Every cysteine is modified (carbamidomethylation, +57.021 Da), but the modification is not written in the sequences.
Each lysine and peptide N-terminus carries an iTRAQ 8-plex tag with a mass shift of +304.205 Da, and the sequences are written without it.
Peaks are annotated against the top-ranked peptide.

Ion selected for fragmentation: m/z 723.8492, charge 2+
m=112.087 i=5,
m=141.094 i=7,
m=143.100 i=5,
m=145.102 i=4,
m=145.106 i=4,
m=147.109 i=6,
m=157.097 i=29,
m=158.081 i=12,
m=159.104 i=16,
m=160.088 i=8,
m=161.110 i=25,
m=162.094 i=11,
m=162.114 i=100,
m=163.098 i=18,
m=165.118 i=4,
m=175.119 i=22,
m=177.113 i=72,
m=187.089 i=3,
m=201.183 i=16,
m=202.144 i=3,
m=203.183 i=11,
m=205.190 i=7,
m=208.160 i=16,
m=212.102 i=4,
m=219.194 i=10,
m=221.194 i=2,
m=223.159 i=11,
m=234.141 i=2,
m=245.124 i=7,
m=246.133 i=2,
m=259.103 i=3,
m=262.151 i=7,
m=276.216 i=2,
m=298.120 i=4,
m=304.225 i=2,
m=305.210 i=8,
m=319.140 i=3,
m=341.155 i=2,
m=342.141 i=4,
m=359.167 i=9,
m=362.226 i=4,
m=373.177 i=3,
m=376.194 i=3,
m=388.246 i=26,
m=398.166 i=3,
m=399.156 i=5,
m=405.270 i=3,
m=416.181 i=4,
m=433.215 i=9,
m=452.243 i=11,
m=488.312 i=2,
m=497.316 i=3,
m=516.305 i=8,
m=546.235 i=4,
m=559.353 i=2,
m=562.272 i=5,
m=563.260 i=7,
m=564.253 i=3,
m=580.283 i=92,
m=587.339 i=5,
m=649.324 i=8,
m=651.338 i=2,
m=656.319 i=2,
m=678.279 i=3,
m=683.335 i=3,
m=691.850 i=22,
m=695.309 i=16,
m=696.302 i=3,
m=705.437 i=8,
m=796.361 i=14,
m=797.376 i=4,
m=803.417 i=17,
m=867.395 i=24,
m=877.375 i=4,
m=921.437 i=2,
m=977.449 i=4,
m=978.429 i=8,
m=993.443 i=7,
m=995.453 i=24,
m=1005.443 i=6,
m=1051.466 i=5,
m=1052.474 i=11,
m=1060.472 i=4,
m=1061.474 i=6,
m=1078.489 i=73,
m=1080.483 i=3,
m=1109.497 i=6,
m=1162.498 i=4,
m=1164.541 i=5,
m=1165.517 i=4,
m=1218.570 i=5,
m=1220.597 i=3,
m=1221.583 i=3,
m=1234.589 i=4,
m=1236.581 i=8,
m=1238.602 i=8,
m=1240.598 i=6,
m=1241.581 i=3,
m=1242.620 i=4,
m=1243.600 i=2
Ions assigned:
175.119,y1+ +R
262.151,y2+ +S
376.194,y3+ +N
433.215,y4+ +G
580.283,y5+ +F
695.309,y6+ +D
796.361,y7+ +T
867.395,y8+ +A
995.453,y9+ +Q
452.243,b1+ +M[+15.9949]
651.338,b3+ +QA
245.124,y2-NH3+
359.167,y3-NH3+
562.272,y5-H2O+
563.260,y5-NH3+
678.279,y6-NH3+
977.449,y9-H2O+
978.429,y9-NH3+
516.305,b2-CH4SO+
803.417,b5-CH4SO+
691.850,precursor-CH4SO++
259.103,internal-GNS
319.140,internal-FGN
112.087,imm(R-NH3)
305.210,intact tag
Possible sequences:
#1 M[+15.9949]QATDFGNSR (prob. 99%)
Chemical formula: C52[13C]7H95N18[15N]O21S; Calculated mass: 1445.6876 Da; Intensity explained: 32%; Cleavages seen: 9 of 9; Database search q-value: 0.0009; From protein: Aspartate/glutamate/uridylate kinase domain-containing protein (PTTT1_LOCUS31643, A0A8J9SZJ0); Position in protein: 5-14; Species: Phaeodactylum tricornutum; Order not shown by the fragments: none

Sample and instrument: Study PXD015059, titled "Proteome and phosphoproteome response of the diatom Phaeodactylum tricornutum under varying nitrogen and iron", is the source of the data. The sample under study is from Phaeodactylum tricornutum. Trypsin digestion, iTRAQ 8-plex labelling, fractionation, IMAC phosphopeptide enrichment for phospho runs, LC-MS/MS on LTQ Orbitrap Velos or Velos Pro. The sample: material: cells. Proteolysis: trypsin. MS/MS acquired on LTQ Orbitrap Velos.